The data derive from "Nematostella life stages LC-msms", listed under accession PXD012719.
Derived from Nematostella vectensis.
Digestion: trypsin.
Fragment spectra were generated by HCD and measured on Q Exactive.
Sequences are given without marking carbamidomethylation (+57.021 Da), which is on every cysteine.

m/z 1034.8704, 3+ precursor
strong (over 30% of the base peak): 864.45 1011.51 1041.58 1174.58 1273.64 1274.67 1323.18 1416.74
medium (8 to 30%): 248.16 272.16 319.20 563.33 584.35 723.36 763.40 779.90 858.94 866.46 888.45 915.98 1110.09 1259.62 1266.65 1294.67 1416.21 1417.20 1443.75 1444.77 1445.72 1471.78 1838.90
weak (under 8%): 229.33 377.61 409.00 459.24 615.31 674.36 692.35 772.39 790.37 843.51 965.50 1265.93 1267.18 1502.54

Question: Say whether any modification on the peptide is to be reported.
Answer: No modification to report.

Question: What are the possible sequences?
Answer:
1) SALWGGSLLRPEATGYGLVYFTAEMLATK (99%)

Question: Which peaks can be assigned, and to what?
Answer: 248.16 y2, 319.20 y3, 563.33 y5, 692.35 y6, 763.40 y7, 864.45 y8, 1011.51 y9, 1174.58 y10, 1273.64 y11, 1443.75 y13, 1294.67 y24++, 1323.18 y25++, 1416.21 y26++, 272.16 b3, 772.39 b8, 1041.58 b10, 858.94 b17++, 674.36 y6-H2O

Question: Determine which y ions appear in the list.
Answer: y2, y3, y5, y6, y7, y8, y9, y10, y11, y13, y24, y25 and y26.

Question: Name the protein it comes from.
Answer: Glutamate dehydrogenase (NEMVEDRAFT_v1g227888, A7RFX2), residues 204 to 232.

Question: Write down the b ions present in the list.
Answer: b3, b8, b10 and b17.

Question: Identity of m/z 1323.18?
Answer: The identity of the m/z 1323.18 peak is y25++: the last 25 residues (GGSLLRPEATGYGLVYFTAEMLATK), charge 2+.